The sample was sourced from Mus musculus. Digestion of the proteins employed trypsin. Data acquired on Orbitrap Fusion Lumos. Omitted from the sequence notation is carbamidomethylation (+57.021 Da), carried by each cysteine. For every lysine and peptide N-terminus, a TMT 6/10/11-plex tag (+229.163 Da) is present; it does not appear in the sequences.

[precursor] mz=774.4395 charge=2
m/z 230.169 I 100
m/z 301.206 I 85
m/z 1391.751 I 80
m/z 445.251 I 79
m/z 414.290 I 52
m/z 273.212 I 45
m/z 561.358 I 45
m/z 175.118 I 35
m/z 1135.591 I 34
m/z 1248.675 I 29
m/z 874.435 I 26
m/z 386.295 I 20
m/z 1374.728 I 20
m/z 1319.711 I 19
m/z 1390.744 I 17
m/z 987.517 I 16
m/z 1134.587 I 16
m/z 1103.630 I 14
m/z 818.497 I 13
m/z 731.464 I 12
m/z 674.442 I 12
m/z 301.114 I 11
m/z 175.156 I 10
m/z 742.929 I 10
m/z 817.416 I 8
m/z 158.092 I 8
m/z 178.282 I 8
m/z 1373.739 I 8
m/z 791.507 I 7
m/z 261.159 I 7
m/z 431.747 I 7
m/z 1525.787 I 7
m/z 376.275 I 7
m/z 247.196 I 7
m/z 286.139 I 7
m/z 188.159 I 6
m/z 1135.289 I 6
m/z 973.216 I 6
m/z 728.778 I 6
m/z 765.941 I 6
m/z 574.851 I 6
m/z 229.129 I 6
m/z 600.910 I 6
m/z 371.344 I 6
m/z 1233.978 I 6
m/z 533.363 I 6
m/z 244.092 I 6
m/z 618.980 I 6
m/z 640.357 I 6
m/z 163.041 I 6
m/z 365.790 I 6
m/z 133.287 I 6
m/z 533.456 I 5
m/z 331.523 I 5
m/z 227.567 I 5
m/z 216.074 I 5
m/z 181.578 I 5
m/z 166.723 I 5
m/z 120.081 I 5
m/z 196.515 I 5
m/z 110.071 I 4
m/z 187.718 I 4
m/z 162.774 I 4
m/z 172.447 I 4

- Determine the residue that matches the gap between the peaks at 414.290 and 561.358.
  Difference 147.068, in line with phenylalanine (F) (residue mass 147.068).

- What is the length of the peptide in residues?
  13 residues long.

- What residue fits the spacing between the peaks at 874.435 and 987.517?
  It works out to 113.082, which fits leucine or isoleucine (L/I) (residue mass 113.084).

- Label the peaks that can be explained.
  175.118 = y1, 445.251 = y4, 817.416 = y8, 874.435 = y9, 987.517 = y10, 1134.587 = y11, 301.206 = b1, 414.290 = b2, 561.358 = b3, 674.442 = b4, 731.464 = b5, 818.497 = b6, 1103.630 = b9, 158.092 = y1-NH3, 229.129 = y2-NH3, 273.212 = a1, 386.295 = a2, 533.363 = a3, 244.092 = internal DQ, 261.159 = internal IF, 286.139 = internal LGD, 301.114 = internal GDQ, 120.081 = F immonium, 230.169 = whole tag

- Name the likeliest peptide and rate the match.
  AIFIGSLGDQAAR
Conf.: high
Other possibilities: none

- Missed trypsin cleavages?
  Missed sites: 0.